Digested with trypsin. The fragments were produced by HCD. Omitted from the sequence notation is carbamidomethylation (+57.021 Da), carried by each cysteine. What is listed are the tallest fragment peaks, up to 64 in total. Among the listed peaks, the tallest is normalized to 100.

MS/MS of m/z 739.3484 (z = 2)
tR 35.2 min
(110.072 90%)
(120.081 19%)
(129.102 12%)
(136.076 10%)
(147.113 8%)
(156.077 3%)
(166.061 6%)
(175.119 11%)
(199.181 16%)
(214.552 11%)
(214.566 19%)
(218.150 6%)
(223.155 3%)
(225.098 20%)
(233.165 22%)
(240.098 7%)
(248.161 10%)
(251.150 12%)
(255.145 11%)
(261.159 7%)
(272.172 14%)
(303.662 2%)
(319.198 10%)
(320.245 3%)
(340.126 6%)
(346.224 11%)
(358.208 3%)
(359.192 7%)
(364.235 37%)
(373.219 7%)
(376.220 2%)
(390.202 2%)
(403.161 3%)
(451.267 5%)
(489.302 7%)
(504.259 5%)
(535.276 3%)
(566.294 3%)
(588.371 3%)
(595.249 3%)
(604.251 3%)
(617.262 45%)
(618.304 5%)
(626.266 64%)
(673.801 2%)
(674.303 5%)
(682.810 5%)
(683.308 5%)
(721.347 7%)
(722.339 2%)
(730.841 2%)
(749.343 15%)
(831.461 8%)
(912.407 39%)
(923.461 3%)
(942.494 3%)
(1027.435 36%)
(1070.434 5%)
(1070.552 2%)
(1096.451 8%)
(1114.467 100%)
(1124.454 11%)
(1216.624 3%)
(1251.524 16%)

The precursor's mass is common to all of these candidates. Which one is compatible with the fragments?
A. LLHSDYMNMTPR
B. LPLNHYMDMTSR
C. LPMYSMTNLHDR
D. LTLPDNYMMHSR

Best fit: A
For the b and y ions, the match counts are 15 for A, 2 for B, 2 for C and 2 for D.

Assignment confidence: 99%
Marked peaks: imm. H = 110.072; imm. Y = 136.076; y1 = 175.119; a2 = 199.181; internal LH-CO = 223.155; internal HS = 225.098; internal LH = 251.150; y2-NH3 = 255.145; y2 = 272.172; internal HSD = 340.126; b3-H2O = 346.224; b3 = 364.235; y3 = 373.219; b4 = 451.267; y4 = 504.259; b5 = 566.294; y10-H2O²⁺ = 617.262; y5 = 618.304; y10²⁺ = 626.266; y11-H2O²⁺ = 673.801; y11²⁺ = 682.810; y11²⁺ isotope = 683.308; precursor-NH3²⁺ = 730.841; y6 = 749.343; y7 = 912.407; y8 = 1027.435; y9-H2O = 1096.451; y9 = 1114.467; y10 = 1251.524
Probably mixed in: FLEQQNQVLQTK, charge 2, m/z 738.40; its peaks: y1 = 147.113; y2 = 248.161; b2 = 261.159; y3 = 376.220; b3 = 390.202; y4 = 489.302; y5 = 588.371